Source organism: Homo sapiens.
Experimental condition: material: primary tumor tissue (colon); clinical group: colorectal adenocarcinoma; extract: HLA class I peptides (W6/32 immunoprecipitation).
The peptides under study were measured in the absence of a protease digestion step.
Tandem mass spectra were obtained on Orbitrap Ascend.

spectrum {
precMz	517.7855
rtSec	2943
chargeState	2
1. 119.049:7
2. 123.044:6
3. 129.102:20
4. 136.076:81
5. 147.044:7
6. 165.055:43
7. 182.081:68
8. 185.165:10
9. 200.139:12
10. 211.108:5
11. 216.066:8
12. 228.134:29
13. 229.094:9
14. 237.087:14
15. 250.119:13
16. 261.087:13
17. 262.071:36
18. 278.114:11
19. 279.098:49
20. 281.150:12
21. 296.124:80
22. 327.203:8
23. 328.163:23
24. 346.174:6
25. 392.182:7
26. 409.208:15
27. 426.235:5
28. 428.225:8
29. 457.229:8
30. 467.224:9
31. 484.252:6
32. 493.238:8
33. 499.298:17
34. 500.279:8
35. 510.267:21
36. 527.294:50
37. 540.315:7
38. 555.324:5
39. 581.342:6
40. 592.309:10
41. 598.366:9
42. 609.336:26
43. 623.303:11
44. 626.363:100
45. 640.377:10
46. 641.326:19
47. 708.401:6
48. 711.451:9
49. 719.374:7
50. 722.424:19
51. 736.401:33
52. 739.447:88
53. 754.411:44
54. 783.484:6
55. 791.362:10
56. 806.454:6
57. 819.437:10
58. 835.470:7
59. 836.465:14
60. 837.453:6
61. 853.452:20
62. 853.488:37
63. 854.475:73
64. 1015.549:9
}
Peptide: AKNNVVINY, 98%
Theoretical neutral mass: 1033.5556 Da
Mass error: +0.8 ppm
Intensity explained: 59%
Backbone bonds with an ion: 6 of 8
Protein match: Pre-mRNA-processing-splicing factor 8 (PRPF8, Q6P2Q9)
Residues: 1011-1019
Measured neutral mass: 1033.556 Da
Fragment annotation:
136.076 → imm Y
182.081 → y1
200.139 → b2
228.134 → internal IN
229.094 → internal NN
278.114 → y2-18
279.098 → y2-17
296.124 → y2
327.203 → internal VIN
328.163 → internal NNV
392.182 → y3-17
409.208 → y3
428.225 → b4
499.298 → a5
510.267 → b5-17
527.294 → b5
598.366 → a6
609.336 → b6-17
626.363 → b6
711.451 → a7
722.424 → b7-17
739.447 → b7
836.465 → b8-17
853.488 → b8